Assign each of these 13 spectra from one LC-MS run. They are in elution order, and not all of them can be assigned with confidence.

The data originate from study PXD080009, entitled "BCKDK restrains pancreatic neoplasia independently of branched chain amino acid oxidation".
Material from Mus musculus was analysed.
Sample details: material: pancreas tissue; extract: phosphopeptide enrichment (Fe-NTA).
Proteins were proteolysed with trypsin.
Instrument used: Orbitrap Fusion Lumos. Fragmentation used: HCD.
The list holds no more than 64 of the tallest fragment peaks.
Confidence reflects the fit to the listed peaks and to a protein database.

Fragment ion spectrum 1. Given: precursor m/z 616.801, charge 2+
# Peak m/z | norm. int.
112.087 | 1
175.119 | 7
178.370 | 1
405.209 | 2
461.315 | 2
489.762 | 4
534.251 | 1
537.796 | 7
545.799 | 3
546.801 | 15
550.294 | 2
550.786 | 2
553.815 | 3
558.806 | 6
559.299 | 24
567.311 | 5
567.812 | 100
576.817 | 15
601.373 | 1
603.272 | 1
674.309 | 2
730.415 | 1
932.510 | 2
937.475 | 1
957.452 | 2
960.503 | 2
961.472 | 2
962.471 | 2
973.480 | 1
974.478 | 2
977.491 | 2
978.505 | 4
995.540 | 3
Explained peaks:
175.119,y1
405.209,y3
534.251,y4
461.315,b1
603.272,y5-H3PO4
674.309,y6-H3PO4
601.373,b3-H3PO4
730.415,b4-H3PO4
960.503,b6-H3PO4
567.812,precursor-H3PO4^2
112.087,immonium R-NH3
Ranking:
1) (tmtpro)-RAS(ph)ETER | 99%
Modifications: a TMTpro tag on the N-terminus and phosphorylation on S3
Elemental formula: C40[13C]7H83N14[15N]2O20P
Theoretical neutral mass: 1231.5883 Da
Intensity explained: 53%
Protein match: Mucolipin-1 (Mcoln1, Q99J21)
Species: Mus musculus

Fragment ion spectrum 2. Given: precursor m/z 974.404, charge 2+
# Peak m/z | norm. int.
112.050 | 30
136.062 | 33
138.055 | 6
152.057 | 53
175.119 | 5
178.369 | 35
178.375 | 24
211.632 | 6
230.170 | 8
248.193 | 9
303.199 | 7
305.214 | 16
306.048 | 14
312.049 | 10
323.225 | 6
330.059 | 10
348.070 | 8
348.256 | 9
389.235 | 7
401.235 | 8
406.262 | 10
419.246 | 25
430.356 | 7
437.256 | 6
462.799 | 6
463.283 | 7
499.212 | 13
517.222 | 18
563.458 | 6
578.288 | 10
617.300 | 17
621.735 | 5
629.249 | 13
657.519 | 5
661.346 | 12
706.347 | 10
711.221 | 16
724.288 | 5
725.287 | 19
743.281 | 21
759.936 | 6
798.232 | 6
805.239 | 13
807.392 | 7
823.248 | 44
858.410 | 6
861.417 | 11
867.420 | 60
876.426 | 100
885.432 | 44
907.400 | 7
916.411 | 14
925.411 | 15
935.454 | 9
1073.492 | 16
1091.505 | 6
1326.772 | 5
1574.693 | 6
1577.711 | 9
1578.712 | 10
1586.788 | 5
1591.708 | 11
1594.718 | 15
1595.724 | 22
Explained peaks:
175.119,y1
578.288,y6
706.347,y8
807.392,y9
935.454,y10
406.262,b1
463.283,b2
1091.505,y12-H3PO4
661.346,b4-H3PO4
925.411,precursor-H3PO4^2
305.214,tag ion
Ranking:
1) (tmtpro)-TGS(ph)ESS(ph)QTGASATSGR | 50%
2) (tmtpro)-TGS(ph)ES(ph)SQTGASATSGR | 40%
3) none of these | 10%
Too few site-determining ions to place the modification firmly.
Protein match: Eukaryotic translation initiation factor 4B (Eif4b, Q8BGD9)
Species: Mus musculus

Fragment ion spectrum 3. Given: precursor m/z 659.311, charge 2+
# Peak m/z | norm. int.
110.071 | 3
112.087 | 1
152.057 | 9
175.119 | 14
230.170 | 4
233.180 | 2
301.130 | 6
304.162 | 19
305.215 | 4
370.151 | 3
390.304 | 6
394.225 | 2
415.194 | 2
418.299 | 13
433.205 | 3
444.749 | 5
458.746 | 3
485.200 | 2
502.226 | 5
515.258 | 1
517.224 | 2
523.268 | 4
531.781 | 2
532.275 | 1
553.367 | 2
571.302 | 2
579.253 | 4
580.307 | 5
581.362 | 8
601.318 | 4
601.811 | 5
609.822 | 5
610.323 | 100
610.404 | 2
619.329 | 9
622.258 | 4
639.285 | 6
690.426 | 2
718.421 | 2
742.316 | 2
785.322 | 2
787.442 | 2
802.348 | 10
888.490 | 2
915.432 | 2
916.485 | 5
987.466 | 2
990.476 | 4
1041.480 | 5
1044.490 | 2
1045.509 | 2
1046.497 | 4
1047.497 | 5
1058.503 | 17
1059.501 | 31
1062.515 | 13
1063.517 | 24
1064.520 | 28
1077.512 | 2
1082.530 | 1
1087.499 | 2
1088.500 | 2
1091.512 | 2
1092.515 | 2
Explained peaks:
175.119,y1
304.162,y2
433.205,y3
418.299,b1
581.362,b2
718.421,b3
415.194,y3-H2O
502.226,y4-H3PO4
639.285,y5-H3PO4
802.348,y6-H3PO4
787.442,b4-H3PO4
394.225,b4-H3PO4^2
916.485,b5-H3PO4
458.746,b5-H3PO4^2
523.268,b6-H3PO4^2
390.304,a1
553.367,a2
690.426,a3
610.323,precursor-H3PO4^2
301.130,int YH
110.071,immonium H
112.087,immonium R-NH3
305.215,tag ion
Ranking:
1) (tmtpro)-IYHS(ph)EER | 99%
Modifications: a TMTpro tag on the N-terminus and phosphorylation on S4
Elemental formula: C48[13C]7H86N13[15N]2O20P
Theoretical neutral mass: 1316.6087 Da
Intensity explained: 50%
Protein match: Secretogranin-1 (Chgb, P16014)
Species: Mus musculus

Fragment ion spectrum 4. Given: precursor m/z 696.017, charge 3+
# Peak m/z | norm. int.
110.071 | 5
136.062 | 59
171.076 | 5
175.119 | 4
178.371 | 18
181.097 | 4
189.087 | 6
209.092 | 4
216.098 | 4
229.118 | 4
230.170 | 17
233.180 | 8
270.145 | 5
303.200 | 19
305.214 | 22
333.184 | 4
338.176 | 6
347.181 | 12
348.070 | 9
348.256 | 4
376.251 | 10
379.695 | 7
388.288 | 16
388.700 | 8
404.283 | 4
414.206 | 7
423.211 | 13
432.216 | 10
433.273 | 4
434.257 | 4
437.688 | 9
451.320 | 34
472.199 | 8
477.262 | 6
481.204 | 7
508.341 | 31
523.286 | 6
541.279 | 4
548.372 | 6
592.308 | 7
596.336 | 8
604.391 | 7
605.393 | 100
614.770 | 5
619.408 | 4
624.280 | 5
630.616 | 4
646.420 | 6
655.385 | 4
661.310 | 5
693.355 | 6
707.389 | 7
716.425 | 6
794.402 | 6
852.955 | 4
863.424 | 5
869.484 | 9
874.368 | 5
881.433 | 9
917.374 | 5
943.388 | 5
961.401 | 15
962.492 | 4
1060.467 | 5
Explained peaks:
451.320,y1
508.341,y2
605.393,y3
303.200,y3^2
376.251,b1
523.286,b2
716.425,y4-NH3
592.308,b3-H3PO4
693.355,b4-H3PO4
794.402,b5-H3PO4
874.368,b5-H2O
881.433,b6-H3PO4
961.401,b6-H2O
1060.467,b7-H2O
348.256,a1
305.214,tag ion
Ranking:
1) (tmtpro)-AM(ox)S(ph)TTSVTSSQPGK(tmtpro) | 90%
2) (tmtpro)-AM(ox)ST(ph)TSVTSSQPGK(tmtpro) | 10%
Too few site-determining ions to place the modification firmly.
Modifications: a TMTpro tag on the N-terminus, oxidation on M2, phosphorylation on S3 and a TMTpro tag on K14
Elemental formula: C71[13C]14H147N18[15N]4O33PS
Theoretical neutral mass: 2085.0310 Da
Intensity explained: 43%
Protein match: Drebrin-like protein (Dbnl, Q62418)
Species: Mus musculus

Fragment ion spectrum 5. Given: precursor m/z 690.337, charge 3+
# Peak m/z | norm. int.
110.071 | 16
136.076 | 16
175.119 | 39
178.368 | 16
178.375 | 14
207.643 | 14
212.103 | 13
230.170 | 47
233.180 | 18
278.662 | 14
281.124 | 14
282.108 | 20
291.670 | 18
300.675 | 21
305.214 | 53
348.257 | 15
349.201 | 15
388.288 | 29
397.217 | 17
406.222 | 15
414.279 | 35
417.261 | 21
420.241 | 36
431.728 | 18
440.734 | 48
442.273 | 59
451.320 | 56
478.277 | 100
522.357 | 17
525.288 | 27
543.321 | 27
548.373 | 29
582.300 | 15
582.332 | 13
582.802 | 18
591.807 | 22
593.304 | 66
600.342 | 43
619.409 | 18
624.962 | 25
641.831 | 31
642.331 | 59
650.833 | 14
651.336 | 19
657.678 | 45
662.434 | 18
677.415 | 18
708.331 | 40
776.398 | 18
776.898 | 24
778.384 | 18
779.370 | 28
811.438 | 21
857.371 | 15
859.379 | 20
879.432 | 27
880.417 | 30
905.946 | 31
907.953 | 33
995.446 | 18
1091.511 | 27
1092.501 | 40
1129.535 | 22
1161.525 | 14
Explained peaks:
451.320,y1
677.415,y3
417.261,y4^2
420.241,b1
657.678,precursor-H3PO4^3
110.071,immonium H
136.076,immonium Y
305.214,tag ion
Ranking:
1) (tmtpro)-DHY(ph)AYSDRPEK(tmtpro) | 50%
2) (tmtpro)-DHYAY(ph)SDRPEK(tmtpro) | 20%
3) (tmtpro)-DHYAYS(ph)DRPEK(tmtpro) | 15%
Too few site-determining ions to place the modification firmly.
Protein match: Protein transport protein Sec16A (Sec16a, E9QAT4)
Species: Mus musculus

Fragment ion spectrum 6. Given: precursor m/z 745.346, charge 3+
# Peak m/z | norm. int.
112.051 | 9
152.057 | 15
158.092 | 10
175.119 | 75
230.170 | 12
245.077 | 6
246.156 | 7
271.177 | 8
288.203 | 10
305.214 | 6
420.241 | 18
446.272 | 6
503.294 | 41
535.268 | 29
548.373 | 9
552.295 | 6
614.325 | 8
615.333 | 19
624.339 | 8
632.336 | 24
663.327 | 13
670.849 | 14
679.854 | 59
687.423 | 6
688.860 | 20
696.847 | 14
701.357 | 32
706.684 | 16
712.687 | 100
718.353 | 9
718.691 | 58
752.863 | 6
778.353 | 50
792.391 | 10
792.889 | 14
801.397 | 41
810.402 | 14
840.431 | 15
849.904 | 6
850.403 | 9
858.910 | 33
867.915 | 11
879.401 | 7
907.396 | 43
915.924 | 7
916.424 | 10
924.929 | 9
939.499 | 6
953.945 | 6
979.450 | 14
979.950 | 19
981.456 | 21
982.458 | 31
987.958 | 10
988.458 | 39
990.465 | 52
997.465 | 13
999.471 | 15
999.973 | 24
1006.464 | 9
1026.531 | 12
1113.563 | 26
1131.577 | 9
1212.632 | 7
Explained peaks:
175.119,y1
288.203,y2
446.272,y4
503.294,y5
632.336,y6
420.241,b1
535.268,b2
663.327,b3
778.353,b4
907.396,b5
1006.464,b6
718.353,b10^2
158.092,y1-NH3
271.177,y2-NH3
614.325,y6-H2O
701.357,y7-H3PO4
615.333,y12-H3PO4^2
679.854,y13-H3PO4^2
801.397,y15-H3PO4^2
858.910,y16-H3PO4^2
988.458,b6-H2O
752.863,b11-H3PO4^2
924.929,b15-H3PO4^2
879.401,a5
712.687,precursor-H3PO4^3
245.077,int DE
305.214,tag ion
Ranking:
1) (tmtpro)-DDQDEVSSVRS(ph)EGGTIR | 98%
Modifications: a TMTpro tag on the N-terminus and phosphorylation on S11
Elemental formula: C80[13C]7H146N25[15N]2O39P
Theoretical neutral mass: 2233.0184 Da
Intensity explained: 56%
Protein match: La ribonucleoprotein 1B (Larp1b, F6U5V1)
Species: Mus musculus

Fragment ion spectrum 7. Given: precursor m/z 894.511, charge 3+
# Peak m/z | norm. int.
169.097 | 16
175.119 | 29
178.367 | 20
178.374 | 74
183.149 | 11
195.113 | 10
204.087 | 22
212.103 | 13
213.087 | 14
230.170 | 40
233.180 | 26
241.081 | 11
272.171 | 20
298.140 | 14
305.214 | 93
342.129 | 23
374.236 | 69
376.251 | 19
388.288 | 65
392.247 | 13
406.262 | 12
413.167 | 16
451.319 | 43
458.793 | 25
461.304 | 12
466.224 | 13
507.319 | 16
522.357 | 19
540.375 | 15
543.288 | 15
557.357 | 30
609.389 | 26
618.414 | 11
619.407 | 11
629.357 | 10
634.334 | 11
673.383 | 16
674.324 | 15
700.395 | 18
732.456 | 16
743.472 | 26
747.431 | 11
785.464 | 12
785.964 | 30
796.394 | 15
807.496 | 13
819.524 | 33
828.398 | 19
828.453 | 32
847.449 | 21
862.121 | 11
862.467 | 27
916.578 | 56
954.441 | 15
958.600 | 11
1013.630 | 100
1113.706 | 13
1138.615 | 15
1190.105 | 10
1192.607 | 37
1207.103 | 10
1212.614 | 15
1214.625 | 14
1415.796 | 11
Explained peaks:
451.319,y1
522.357,y2
609.389,y3
819.524,y5
916.578,y6
458.793,y6^2
1013.630,y7
507.319,y7^2
629.357,b4-H3PO4
700.395,b5-H3PO4
828.453,b6-H3PO4
1138.615,b10-H3PO4
785.964,b11-H3PO4^2
743.472,int PAAAK(tmtpro)
305.214,tag ion
Ranking:
1) (tmtpro)-S(ph)PTGAQPAAAK(tmtpro)PPPLSAK(tmtpro) | 60%
2) (tmtpro)-SPT(ph)GAQPAAAK(tmtpro)PPPLSAK(tmtpro) | 35%
Too few site-determining ions to place the modification firmly.
Protein match: Interferon regulatory factor 2-binding protein 2 (Irf2bp2, E9Q1P8)
Species: Mus musculus

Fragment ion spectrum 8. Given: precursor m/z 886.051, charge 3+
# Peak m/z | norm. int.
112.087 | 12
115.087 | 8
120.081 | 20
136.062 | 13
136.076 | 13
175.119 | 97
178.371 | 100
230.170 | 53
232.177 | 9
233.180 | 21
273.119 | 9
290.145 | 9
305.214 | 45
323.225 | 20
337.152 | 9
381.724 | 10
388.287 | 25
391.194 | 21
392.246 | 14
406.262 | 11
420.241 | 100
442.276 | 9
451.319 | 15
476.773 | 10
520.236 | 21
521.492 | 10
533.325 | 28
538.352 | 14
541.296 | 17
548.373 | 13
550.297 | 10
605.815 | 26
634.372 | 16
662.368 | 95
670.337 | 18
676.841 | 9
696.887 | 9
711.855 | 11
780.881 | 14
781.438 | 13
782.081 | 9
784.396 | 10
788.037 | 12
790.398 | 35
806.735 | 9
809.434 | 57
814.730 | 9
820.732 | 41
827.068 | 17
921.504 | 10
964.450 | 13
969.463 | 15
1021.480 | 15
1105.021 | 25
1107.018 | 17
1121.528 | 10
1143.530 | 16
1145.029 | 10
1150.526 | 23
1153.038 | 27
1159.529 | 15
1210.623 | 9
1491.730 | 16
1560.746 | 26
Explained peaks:
175.119,y1
290.145,y2
391.194,y3
520.236,y4
476.773,y5^2
541.296,y6^2
1210.623,y7
605.815,y7^2
670.337,y8^2
420.241,b1
533.325,b2
662.368,b3
809.434,b4
969.463,b5
273.119,y2-NH3
711.855,y9-H3PO4^2
392.246,a1
634.372,a3
781.438,a4
112.087,immonium R-NH3
120.081,immonium F
305.214,tag ion
Ranking:
1) (tmtpro)-DLEFC(cam)S(ph)T(ph)EEEK(tmtpro)ETDR | 99%
Modifications: a TMTpro tag on the N-terminus, carbamidomethylation on C5, phosphorylation on S6, phosphorylation on T7 and a TMTpro tag on K11
Elemental formula: C92[13C]14H170N22[15N]4O46P2S
Theoretical neutral mass: 2655.1310 Da
Intensity explained: 47%
Protein match: La-related protein 7 (Larp7, Q05CL8)
Species: Mus musculus

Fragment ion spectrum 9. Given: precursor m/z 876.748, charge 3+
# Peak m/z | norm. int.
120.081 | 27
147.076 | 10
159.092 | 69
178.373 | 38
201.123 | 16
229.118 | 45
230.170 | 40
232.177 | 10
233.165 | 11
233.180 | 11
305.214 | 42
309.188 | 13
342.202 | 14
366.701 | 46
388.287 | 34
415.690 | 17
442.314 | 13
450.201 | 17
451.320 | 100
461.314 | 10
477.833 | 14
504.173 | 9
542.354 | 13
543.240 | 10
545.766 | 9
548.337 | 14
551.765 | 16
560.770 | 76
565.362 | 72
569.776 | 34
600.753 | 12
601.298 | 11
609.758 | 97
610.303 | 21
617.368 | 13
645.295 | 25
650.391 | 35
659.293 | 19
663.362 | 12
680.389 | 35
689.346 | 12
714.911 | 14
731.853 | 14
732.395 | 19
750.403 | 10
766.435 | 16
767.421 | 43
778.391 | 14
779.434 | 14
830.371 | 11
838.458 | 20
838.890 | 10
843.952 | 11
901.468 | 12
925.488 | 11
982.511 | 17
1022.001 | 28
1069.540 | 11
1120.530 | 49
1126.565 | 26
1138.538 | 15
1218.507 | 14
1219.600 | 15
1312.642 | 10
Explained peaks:
451.320,y1
565.362,y2
766.435,y4
461.314,b1
830.371,b4
415.690,b4^2
1218.507,b7
609.758,b7^2
659.293,b8^2
548.337,y2-NH3
610.303,b2-H2O
617.368,b3-H3PO4
309.188,b3-H3PO4^2
732.395,b4-H3PO4
366.701,b4-H3PO4^2
450.201,b5-H2O^2
543.240,b6-H2O^2
1120.530,b7-H3PO4
560.770,b7-H3PO4^2
600.753,b7-H2O^2
1219.600,b8-H3PO4
731.853,b10-H3PO4^2
504.173,int DSWD
159.092,immonium W
305.214,tag ion
Ranking:
1) (tmtpro)-RS(ph)SDSWDVWGSGSASNNK(tmtpro) | 85%
2) (tmtpro)-RSS(ph)DSWDVWGSGSASNNK(tmtpro) | 15%
Too few site-determining ions to place the modification firmly.
Modifications: a TMTpro tag on the N-terminus, phosphorylation on S2 and a TMTpro tag on K18
Elemental formula: C96[13C]14H169N28[15N]4O40P
Theoretical neutral mass: 2627.2263 Da
Intensity explained: 52%
Protein match: ADP-ribosylation factor GTPase-activating protein 1 (Arfgap1, Q9EPJ9)
Species: Mus musculus

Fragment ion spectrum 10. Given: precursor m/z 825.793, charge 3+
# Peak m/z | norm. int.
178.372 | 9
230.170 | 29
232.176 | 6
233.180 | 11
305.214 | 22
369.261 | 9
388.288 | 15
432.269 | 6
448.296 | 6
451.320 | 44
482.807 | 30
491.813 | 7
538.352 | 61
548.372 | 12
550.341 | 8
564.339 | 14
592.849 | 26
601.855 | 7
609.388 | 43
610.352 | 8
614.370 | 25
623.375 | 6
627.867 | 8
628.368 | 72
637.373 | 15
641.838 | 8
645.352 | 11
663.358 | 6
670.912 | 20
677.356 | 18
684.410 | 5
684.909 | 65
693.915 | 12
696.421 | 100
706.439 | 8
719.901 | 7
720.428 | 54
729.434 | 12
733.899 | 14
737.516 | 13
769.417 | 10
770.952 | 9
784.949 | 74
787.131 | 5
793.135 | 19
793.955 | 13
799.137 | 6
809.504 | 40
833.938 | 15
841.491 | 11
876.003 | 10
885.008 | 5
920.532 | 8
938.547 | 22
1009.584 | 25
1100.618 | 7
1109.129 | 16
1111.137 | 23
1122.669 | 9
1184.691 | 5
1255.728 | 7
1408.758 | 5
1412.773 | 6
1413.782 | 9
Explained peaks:
451.320,y1
538.352,y2
609.388,y3
696.421,y4
809.504,y5
938.547,y6
1009.584,y7
1122.669,y8
1413.782,y11
737.516,b1
369.261,b1^2
448.296,b3^2
641.838,b6^2
677.356,b7^2
733.899,b8^2
769.417,b9^2
833.938,b10^2
920.532,y6-H2O
482.807,b4-H3PO4^2
564.339,b5-H3PO4^2
1184.691,b6-H3PO4
592.849,b6-H3PO4^2
1255.728,b7-H3PO4
628.368,b7-H3PO4^2
684.909,b8-H3PO4^2
720.428,b9-H3PO4^2
784.949,b10-H3PO4^2
841.491,b11-H3PO4^2
885.008,b12-H3PO4^2
793.135,precursor-H3PO4^3
305.214,tag ion
Ranking:
1) (tmtpro)-K(tmtpro)TGS(ph)YGALAEISASK(tmtpro) | 98%
Modifications: a TMTpro tag on the N-terminus, a TMTpro tag on K1, phosphorylation on S4 and a TMTpro tag on K15
Elemental formula: C88[13C]21H183N20[15N]6O35P
Theoretical neutral mass: 2474.3603 Da
Intensity explained: 71%
Protein match: Protein phosphatase 1 regulatory subunit 12A (Ppp1r12a, Q9DBR7)
Species: Mus musculus

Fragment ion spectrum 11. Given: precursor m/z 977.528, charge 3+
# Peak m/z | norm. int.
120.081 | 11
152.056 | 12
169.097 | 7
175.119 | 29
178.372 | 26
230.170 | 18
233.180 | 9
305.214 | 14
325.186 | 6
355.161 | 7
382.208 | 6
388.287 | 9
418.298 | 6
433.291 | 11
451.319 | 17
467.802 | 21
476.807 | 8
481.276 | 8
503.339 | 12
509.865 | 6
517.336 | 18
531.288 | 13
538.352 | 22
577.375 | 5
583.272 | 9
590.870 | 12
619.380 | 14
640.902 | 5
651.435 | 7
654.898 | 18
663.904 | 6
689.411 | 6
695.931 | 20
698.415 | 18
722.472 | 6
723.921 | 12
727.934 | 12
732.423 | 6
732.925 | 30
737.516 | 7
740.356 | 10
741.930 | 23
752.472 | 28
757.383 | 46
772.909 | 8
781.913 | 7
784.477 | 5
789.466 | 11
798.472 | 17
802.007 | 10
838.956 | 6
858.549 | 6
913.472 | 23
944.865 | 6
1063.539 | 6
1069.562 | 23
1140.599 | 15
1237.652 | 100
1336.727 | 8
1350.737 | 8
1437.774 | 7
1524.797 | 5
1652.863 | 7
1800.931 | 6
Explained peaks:
175.119,y1
531.288,y4
757.383,y6
913.472,y8
1069.562,y10
1140.599,y11
1237.652,y12
1350.737,y13
1437.774,y14
1524.797,y15
1652.863,y17
737.516,b1
433.291,b2^2
740.356,y6-NH3
467.802,b3-H3PO4^2
517.336,b4-H3PO4^2
590.870,b5-H3PO4^2
619.380,b6-H3PO4^2
654.898,b7-H3PO4^2
698.415,b8-H3PO4^2
741.930,b9-H3PO4^2
781.913,b9-H2O^2
798.472,b10-H3PO4^2
838.956,b10-NH3^2
944.865,precursor-H3PO4^3
169.097,int PA
325.186,int PAGV
355.161,int PEQ
382.208,int PAGVG
481.276,int PAGVGV
583.272,int PEQLD
120.081,immonium F
305.214,tag ion
Ranking:
1) (tmtpro)-K(tmtpro)QS(ph)VFGASSLPAGVGVPEQLDR | 99%
Modifications: a TMTpro tag on the N-terminus, a TMTpro tag on K1 and phosphorylation on S3
Elemental formula: C114[13C]14H211N30[15N]4O41P
Theoretical neutral mass: 2929.5560 Da
Intensity explained: 60%
Protein match: Inositol 1,4,5-trisphosphate-gated calcium channel ITPR3 (Itpr3, P70227)
Species: Mus musculus

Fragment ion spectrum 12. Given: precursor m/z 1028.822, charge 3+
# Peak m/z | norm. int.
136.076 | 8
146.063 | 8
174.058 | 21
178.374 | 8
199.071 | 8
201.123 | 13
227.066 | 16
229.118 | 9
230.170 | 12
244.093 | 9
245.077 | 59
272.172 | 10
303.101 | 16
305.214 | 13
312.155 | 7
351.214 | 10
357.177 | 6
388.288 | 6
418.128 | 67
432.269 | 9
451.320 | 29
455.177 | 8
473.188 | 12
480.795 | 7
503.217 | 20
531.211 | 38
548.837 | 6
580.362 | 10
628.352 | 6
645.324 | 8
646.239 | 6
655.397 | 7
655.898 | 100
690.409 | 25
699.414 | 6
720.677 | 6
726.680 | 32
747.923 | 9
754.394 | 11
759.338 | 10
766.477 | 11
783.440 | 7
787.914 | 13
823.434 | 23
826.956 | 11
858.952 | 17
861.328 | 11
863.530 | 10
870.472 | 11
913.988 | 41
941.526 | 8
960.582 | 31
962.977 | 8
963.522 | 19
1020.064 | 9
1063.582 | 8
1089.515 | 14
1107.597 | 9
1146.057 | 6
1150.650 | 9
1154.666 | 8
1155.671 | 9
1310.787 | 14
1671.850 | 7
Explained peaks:
451.320,y1
766.477,y4
863.530,y5
432.269,y5^2
960.582,y6
480.795,y6^2
1310.787,y9
655.898,y9^2
962.977,y15^2
174.058,b1
303.101,b2
418.128,b3
531.211,b4
646.239,b5
861.328,b7
690.409,y10-H3PO4^2
747.923,y11-H3PO4^2
783.440,y12-H3PO4^2
826.956,y13-H3PO4^2
870.472,y14-H3PO4^2
913.988,y15-H3PO4^2
963.522,y16-H3PO4^2
1020.064,y17-H3PO4^2
1063.582,y18-H3PO4^2
146.063,a1
503.217,a4
201.123,int SL
227.066,int ED-H2O
229.118,int DI
244.093,int DQ
245.077,int ED
351.214,int PPR
357.177,int IDQ
473.188,int EDID
305.214,tag ion
Ranking:
1) (ac)-MEDIDQSSLVSSSADS(ph)PPRPPPAFK(tmtpro) | 99%
Modifications: acetylation on the N-terminus, phosphorylation on S16 and a TMTpro tag on K25
Elemental formula: C124[13C]7H208N31[15N]2O48PS
Theoretical neutral mass: 3083.4483 Da
Intensity explained: 70%
Protein match: Reticulon-4 (Rtn4, Q99P72)
Species: Mus musculus

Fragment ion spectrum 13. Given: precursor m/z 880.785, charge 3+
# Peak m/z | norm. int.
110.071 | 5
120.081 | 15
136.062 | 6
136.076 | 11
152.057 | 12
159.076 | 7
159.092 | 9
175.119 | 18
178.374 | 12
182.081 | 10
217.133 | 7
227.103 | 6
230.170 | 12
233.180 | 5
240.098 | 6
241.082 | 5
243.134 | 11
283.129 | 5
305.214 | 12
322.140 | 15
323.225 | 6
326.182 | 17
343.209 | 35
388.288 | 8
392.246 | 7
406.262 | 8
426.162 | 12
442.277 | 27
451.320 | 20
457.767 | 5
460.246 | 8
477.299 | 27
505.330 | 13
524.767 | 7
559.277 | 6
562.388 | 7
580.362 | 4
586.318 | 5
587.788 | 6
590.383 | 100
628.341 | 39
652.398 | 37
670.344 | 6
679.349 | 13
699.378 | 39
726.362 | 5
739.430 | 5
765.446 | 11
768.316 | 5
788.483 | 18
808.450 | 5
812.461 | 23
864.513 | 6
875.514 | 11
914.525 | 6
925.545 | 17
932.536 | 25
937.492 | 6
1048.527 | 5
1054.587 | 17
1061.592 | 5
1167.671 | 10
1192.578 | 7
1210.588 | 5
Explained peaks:
175.119,y1
343.209,y3
442.277,y4
628.341,y6
699.378,y7
812.461,y8
925.545,y9
1054.587,y10
1167.671,y11
406.262,b1
477.299,b2
590.383,b3
788.483,b5
875.514,b6
932.536,b7
326.182,y3-NH3
914.525,b7-H2O
562.388,a3
159.076,int TG
243.134,int EL
305.214,tag ion
Ranking:
1) (tmtpro)-TALPTSGSS(ph)TGELELLAGEVPAR | 40%
2) (tmtpro)-TALPTSGS(ph)STGELELLAGEVPAR | 40%
3) (tmtpro)-TALPTSGSST(ph)GELELLAGEVPAR | 15%
Too few site-determining ions to place the modification firmly.
Protein match: Epsin-1 (Epn1, Q80VP1)
Species: Mus musculus